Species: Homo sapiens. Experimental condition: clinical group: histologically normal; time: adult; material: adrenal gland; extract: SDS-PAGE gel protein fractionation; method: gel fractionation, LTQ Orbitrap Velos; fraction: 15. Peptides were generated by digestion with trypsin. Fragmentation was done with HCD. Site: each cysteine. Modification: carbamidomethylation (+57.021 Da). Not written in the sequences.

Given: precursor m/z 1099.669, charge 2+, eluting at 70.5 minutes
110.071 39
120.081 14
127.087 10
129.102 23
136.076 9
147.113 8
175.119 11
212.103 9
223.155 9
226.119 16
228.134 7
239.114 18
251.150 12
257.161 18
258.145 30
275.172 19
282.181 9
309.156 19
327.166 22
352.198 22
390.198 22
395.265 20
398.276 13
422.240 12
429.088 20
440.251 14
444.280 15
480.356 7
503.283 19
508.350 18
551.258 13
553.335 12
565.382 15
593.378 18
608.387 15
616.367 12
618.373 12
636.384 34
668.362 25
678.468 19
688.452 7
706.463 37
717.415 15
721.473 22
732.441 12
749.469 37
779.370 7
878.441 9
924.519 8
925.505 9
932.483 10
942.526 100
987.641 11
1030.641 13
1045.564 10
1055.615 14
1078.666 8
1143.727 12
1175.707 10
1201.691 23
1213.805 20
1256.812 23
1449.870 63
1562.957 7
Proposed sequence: [Carbamyl]-LLKTHLPLALLPQTLLDQK [firm]
Calculated mass: 2197.3198 Da
Measured neutral mass: 2197.323 Da
Peak identities:
  110.071 H immonium
  129.102 a1
  147.113 y1
  223.155 internal-HL-CO
  226.119 internal-PQ
  239.114 internal-TH
  251.150 internal-HL
  257.161 y2-H2O
  258.145 y2-NH3
  275.172 y2
  282.181 internal-PLA
  309.156 internal-PQT-H2O
  327.166 internal-PQT
  352.198 internal-THL
  390.198 y3
  395.265 internal-LPLA
  398.276 b3
  440.251 internal-LPQT
  503.283 y4
  508.350 internal-PLALL
  553.335 internal-PQTLL
  608.387 a5
  616.367 y5
  618.373 b5-H2O
  636.384 b5
  668.362 internal-PQTLLD
  717.415 y6
  721.473 a6
  732.441 b6-NH3
  749.469 b6
  924.519 y8-H2O
  925.505 y8-NH3
  942.526 y8
  1030.641 b9
  1055.615 y9
  1143.727 b10
  1256.812 b11
  1449.870 y13
  1562.957 y14